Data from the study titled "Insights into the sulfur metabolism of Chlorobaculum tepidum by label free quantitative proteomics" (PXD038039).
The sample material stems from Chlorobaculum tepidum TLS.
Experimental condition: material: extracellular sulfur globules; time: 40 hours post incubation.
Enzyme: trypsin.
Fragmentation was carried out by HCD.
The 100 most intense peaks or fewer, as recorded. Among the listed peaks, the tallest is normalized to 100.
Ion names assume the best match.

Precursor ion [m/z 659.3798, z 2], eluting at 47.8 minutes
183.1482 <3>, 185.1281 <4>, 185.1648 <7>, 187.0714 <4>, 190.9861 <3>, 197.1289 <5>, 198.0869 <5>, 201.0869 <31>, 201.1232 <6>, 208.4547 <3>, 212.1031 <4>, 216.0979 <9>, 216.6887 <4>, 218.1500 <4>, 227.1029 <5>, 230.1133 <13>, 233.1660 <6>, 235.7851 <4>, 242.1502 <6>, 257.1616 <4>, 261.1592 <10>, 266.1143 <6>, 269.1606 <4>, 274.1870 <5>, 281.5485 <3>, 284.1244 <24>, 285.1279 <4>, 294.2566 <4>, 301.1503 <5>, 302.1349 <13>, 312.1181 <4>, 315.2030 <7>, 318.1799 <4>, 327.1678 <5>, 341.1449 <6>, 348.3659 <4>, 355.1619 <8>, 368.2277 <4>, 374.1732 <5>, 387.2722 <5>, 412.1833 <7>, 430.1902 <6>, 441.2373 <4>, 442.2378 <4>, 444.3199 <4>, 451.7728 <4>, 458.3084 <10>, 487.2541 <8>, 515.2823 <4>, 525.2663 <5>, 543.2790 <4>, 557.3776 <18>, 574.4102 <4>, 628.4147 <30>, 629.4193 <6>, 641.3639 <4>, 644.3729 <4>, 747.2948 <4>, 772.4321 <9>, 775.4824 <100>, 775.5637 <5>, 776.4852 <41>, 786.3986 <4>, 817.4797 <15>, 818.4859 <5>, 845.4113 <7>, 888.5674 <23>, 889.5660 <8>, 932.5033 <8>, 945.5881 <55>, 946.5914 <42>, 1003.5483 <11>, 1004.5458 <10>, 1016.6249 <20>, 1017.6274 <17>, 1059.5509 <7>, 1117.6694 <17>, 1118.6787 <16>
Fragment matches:
274.1870 → y2
387.2722 → y3
458.3084 → y4
557.3776 → y5
628.4147 → y6
775.4824 → y7
888.5674 → y8
945.5881 → y9
1016.6249 → y10
1117.6694 → y11
201.0869 → b2
302.1349 → b3
430.1902 → b5
543.2790 → b6
257.1616 → y2-17
284.1244 → b3-18
355.1619 → b4-18
412.1833 → b5-18
525.2663 → b6-18
515.2823 → a6
185.1281 → internal-AL
212.1031 → internal-TAG-18
230.1133 → internal-TAG
233.1660 → internal-IF-28
242.1502 → internal-AGI
261.1592 → internal-IF
318.1799 → internal-GIF
285.1279 → b3-18 13C
629.4193 → y6 13C
776.4852 → y7 13C
889.5660 → y8 13C
946.5914 → y9 13C
1017.6274 → y10 13C
1118.6787 → y11 13C
Assignment: AETAGIFAVALVR
Est. probability: 99%
Formula: C60H100N16O17
Calculated mass: 1316.7452 Da
Error: -0.1 ppm
Cleavages seen: 10 of 12
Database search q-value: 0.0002
Residues the ladder does not order: A1-E2, V12-R13
Looks chimeric with: GASVADPFELLAK, charge 2, m/z 659.36; its peaks: b3 216.0979, y2 218.1500, y4 444.3199, y7 817.4797, y8 932.5033, y9 1003.5483